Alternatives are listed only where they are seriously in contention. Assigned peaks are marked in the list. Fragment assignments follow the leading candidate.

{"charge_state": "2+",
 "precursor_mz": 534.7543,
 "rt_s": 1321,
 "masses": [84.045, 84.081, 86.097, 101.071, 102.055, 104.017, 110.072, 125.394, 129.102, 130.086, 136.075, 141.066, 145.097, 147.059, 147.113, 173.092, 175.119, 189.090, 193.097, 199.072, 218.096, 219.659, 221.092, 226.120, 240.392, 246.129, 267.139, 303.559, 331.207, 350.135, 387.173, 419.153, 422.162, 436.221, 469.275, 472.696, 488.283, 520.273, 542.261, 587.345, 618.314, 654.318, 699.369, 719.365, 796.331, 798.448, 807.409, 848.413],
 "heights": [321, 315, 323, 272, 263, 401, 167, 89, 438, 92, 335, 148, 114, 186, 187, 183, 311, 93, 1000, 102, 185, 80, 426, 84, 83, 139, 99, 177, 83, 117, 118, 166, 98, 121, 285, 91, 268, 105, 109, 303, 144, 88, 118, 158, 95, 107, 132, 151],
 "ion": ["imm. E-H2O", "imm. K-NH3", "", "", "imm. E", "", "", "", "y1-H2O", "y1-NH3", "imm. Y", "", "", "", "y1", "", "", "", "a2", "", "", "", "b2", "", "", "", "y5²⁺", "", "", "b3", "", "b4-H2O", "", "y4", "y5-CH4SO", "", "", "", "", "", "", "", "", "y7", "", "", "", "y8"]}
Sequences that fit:
- GYESVPAM(+15.99)AK (confident)
Modifications: oxidation on M8
Calculated mass: 1067.4957 Da
Mass error: -1.6 ppm
Matched intensity: 47%
Backbone bonds with an ion: 5 of 9
Protein's organism: Bos taurus
Neutral mass: 1067.494 Da
Order not fixed by the main ion series: G1-Y2, S4-V5, A7-A9

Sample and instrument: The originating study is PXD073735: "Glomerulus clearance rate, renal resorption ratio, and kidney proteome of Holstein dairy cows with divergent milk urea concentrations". This one is from Bos taurus. Recorded for this sample: strain: German Holstein; material: kidney cortex and medulla; medium: total mixed ration, 15% crude protein. Peptides were produced with trypsin as the protease. Measurements were performed with Q Exactive HF as the instrument.